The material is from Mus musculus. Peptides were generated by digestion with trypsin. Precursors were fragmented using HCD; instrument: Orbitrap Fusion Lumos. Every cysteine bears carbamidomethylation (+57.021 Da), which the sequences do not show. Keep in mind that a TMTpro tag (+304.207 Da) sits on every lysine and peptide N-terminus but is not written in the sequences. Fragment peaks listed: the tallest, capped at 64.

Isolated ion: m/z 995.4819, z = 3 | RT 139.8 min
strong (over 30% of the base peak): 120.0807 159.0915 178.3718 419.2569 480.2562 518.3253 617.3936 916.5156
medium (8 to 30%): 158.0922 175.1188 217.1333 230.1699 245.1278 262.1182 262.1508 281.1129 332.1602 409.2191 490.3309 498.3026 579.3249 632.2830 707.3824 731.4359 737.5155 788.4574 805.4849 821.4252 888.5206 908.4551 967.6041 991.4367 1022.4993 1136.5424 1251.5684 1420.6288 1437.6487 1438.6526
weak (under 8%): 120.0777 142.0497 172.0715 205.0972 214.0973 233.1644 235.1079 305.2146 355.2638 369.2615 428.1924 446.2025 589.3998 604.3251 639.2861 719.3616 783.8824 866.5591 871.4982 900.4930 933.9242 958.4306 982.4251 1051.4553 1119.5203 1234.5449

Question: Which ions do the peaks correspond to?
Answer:
  175.12 y(1) +R
  262.15 y(2) +S
  409.22 y(3) +F
  480.26 y(4) +A
  579.32 y(5) +V
  707.38 y(6) +Q
  821.43 y(7) +N
  908.46 y(8) +S
  1022.50 y(9) +N
  1136.54 y(10) +N
  1251.57 y(11) +D
  1437.65 y(12) +W
  419.26 b(1) +N
  518.33 b(2) +V
  617.39 b(3) +V
  731.44 b(4) +N
  788.46 b(5) +G
  916.52 b(6) +Q
  158.09 y(1)-NH3
  1119.52 y(10)-NH3
  1234.54 y(11)-NH3
  1420.63 y(12)-NH3
  490.33 a(2)
  589.40 a(3)
  888.52 a(6)
  172.07 NG internal
  217.13 PF-CO internal
  235.11 FS internal
  245.13 PF internal
  332.16 PFS internal
  446.20 PFSN internal
  632.28 PFSNW internal
  120.08 imm(F)
  159.09 imm(W)
  305.21 tag ion
  1438.65 y(12) isotope

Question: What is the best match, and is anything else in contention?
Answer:
1. NVVNGQPFSNWWDNNSNQVAFSR (99%)

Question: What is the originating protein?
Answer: Pancreatic alpha-amylase 2a5 (Amy2a5, P00688), residues 411 to 433 (shared; other genes: 2).

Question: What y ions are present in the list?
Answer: y1, y2, y3, y4, y5, y6, y7, y8, y9, y10, y11 and y12.